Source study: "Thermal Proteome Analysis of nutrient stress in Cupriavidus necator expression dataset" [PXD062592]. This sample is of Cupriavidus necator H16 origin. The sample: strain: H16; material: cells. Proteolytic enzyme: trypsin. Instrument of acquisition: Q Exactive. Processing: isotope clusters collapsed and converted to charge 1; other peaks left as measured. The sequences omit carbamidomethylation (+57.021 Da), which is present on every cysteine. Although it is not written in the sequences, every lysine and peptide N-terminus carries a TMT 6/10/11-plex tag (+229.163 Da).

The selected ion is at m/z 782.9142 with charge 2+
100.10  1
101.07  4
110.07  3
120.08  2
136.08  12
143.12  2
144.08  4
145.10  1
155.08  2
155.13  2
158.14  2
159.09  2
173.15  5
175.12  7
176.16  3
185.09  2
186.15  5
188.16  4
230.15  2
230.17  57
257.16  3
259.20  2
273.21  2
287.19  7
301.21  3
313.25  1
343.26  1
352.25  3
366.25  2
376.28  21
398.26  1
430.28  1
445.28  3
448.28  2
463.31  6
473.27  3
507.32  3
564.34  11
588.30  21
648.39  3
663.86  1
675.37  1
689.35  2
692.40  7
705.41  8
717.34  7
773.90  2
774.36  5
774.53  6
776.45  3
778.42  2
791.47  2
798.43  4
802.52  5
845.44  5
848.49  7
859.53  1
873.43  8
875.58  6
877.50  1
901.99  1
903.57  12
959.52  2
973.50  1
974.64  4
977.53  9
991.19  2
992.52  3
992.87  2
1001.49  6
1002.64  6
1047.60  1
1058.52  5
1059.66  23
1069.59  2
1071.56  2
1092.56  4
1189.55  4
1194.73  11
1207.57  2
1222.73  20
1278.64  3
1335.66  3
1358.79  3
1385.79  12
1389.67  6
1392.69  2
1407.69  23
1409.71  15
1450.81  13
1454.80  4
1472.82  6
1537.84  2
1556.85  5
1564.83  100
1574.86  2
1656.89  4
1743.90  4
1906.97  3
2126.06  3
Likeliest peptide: GWDEGVQGMK
Reliability: 0.99
Competing matches: none
Modified residues: only the fixed ones; Formula: C63[13C]8H111N15[15N]2O20S; Calculated mass: 1563.8121 Da; Mass error: +1.1 ppm; Intensity explained: 49%; Bonds covered: 9 of 9; Protein match: Peptidyl-prolyl cis-trans isomerase (H16_A2790, Q0K802); Location: 67-76; Stretches of unproven order: none
Fragment annotation: 376.28 -> y1 +K, 507.32 -> y2 +M, 564.34 -> y3 +G, 692.40 -> y4 +Q, 791.47 -> y5 +V, 848.49 -> y6 +G, 977.53 -> y7 +E, 1092.56 -> y8 +D, 1278.64 -> y9 +W, 287.19 -> b1 +G, 473.27 -> b2 +W, 588.30 -> b3 +D, 717.34 -> b4 +E, 774.36 -> b5 +G, 873.43 -> b6 +V, 1001.49 -> b7 +Q, 1058.52 -> b8 +G, 1189.55 -> b9 +M, 675.37 -> y4-17, 959.52 -> y7-18, 259.20 -> a1, 445.28 -> a2, 689.35 -> a4, 845.44 -> a6, 973.50 -> a7, 773.90 -> prec-18(2+), 1564.83 -> prec, 101.07 -> imm Q, 159.09 -> imm W, 230.17 -> whole tag